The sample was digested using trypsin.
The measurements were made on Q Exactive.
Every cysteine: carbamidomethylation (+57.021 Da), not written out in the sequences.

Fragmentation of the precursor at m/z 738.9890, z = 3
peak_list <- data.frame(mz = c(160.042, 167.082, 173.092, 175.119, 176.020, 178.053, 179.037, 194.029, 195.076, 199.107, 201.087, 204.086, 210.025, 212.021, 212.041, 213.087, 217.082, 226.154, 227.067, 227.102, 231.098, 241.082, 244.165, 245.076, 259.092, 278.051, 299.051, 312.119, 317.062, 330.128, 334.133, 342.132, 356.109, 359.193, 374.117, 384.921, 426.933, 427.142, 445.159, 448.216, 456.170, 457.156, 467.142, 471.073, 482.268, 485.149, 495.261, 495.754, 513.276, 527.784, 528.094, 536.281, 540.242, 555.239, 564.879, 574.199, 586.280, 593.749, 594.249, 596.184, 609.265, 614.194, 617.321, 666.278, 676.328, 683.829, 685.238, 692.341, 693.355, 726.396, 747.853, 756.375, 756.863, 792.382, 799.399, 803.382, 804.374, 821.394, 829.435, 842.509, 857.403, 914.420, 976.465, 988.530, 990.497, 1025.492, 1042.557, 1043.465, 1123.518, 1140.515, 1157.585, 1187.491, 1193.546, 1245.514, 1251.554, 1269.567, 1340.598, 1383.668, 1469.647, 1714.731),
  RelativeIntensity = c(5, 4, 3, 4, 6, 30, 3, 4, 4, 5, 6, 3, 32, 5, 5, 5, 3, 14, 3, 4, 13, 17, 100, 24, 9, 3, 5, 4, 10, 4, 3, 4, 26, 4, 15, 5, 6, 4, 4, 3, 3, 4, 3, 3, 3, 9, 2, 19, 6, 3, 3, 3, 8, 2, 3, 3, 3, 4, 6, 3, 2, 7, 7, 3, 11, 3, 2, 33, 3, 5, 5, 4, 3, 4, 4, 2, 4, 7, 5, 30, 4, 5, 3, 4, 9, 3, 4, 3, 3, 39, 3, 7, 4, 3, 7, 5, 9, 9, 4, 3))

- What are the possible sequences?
  EEDEEAEPEDNVQDKVDPK (prob. 99%)

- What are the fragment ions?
  244.165 = y2 | 692.341 = y12++ | 356.109 = b3-H2O | 241.082 = b2-H2O | 374.117 = b3 | 226.154 = y2-H2O | 231.098 = a2 | 259.092 = b2 | 1383.668 = y12 | 485.149 = b4-H2O | 614.194 = b5-H2O | 513.276 = y9-NH3++ | 747.853 = y13-H2O++ | 829.435 = y7 | 330.128 = internal EEA | 342.132 = internal PED | 445.159 = internal DEEA | 312.119 = internal EEA-H2O | 792.382 = y14++ | 1042.557 = y9 | 359.193 = y3 | 456.170 = internal PEDN | 683.829 = y12-NH3++ | 1043.465 = y18++ | 756.863 = y13++ | 1157.585 = y10 | 555.239 = internal PEDNV | 685.238 = b6-H2O

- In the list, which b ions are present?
  b2 and b3.

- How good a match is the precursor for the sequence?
  Since the calculated m/z is 738.9889, the error works out to +0.2 ppm.

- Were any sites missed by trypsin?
  1 left uncut: after K15.

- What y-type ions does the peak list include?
  y2, y3, y7, y9, y10, y12, y13, y14 and y18.